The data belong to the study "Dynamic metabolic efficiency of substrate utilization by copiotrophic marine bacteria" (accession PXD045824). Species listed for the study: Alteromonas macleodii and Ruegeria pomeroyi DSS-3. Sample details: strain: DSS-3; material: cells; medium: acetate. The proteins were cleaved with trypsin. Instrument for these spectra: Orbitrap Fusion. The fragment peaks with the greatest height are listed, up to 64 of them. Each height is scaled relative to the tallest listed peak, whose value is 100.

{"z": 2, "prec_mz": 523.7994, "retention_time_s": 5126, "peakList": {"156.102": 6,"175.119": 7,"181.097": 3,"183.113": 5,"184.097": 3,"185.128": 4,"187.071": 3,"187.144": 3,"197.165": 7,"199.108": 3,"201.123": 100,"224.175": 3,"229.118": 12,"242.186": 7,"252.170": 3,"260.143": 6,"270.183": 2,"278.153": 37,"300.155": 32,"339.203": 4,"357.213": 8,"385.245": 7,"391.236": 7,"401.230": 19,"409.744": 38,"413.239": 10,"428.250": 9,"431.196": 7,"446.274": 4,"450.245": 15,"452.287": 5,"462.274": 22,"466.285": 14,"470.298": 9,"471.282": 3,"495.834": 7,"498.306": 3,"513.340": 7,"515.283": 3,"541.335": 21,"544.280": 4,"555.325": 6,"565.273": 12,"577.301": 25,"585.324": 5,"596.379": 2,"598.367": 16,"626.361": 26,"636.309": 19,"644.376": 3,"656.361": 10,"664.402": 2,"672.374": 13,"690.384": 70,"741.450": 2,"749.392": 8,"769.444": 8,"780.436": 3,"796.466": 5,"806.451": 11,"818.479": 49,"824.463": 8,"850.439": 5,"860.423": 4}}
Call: DIKLDALMK
How sure: 0.99
PTMs: none | Monoisotopic mass: 1045.5842 Da | Precursor mass error: +0.1 ppm | Intensity explained: 69% | Bond coverage: 7 of 8 | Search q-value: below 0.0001 | Protein: Acetyltransferase component of pyruvate dehydrogenase complex (pdhC, Q5LR87) | Protein's organism: Ruegeria pomeroyi | Neutral mass: 1045.584 Da
Interpreted peaks: 185.128: int. AL, 187.071: int. DA, 201.123: a2, 229.118: b2, 242.186: int. IK, 260.143: y2-H2O, 278.153: y2, 300.155: int. LDA, 339.203: b3-H2O, 357.213: b3, 391.236: y3, 401.230: y7-NH3²⁺, 409.744: y7²⁺, 413.239: int. LDAL, 428.250: int. KLDA, 431.196: int. DALM, 452.287: b4-H2O, 462.274: y4, 466.285: y8²⁺, 470.298: b4, 515.283: prec-NH3²⁺, 577.301: y5, 585.324: b5, 656.361: b6, 672.374: y6-H2O, 690.384: y6, 741.450: a7, 769.444: b7, 818.479: y7